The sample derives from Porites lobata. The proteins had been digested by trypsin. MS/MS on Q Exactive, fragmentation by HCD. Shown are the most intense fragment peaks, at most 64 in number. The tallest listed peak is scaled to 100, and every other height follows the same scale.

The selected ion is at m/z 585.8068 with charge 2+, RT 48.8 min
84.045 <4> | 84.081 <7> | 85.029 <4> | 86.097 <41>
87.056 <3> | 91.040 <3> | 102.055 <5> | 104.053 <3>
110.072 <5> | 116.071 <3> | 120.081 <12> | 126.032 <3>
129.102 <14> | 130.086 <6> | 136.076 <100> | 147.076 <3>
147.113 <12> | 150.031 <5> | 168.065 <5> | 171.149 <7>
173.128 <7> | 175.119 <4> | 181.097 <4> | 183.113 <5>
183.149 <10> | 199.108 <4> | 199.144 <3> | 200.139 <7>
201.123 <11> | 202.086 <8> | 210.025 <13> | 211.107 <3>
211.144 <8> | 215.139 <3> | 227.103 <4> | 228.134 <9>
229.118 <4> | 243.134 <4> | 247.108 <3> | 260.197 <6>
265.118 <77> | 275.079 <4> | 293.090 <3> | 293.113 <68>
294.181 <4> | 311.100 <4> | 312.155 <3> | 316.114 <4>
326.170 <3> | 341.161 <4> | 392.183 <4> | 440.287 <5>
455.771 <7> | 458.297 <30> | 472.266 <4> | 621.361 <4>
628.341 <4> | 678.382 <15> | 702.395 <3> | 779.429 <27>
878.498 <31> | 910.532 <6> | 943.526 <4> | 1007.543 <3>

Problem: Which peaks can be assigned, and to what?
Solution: y1 = 147.113; y2 = 260.197; y4 = 458.297; y5 = 621.361; y6 = 678.382; y7 = 779.429; y8 = 878.498; y9 = 1007.543; b2 = 293.113; b3 = 392.183; y1-H2O = 129.102; y1-NH3 = 130.086; y4-H2O = 440.287; a2 = 265.118; internal VT-CO = 173.128; internal PT-H2O = 181.097; internal VT-H2O = 183.113; internal PT = 199.108; internal VT = 201.123; internal EV-H2O = 211.107; internal TL = 215.139; internal EV = 229.118; immonium E-H2O = 84.045; immonium K-NH3 = 84.081; immonium L/I = 86.097; immonium E = 102.055; immonium Y = 136.076

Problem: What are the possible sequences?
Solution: YEVTGYPTLK 99%

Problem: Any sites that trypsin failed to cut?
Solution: No.

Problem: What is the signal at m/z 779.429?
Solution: The identity of the m/z 779.429 peak is y7: the last 7 residues (TGYPTLK), charge 1+.

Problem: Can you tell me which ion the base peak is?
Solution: You are looking at immonium Y at m/z 136.076, which corresponds to the immonium ion of tyrosine.

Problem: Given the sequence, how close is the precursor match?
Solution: m/z calculated: 585.8057. Resulting error: +1.9 ppm.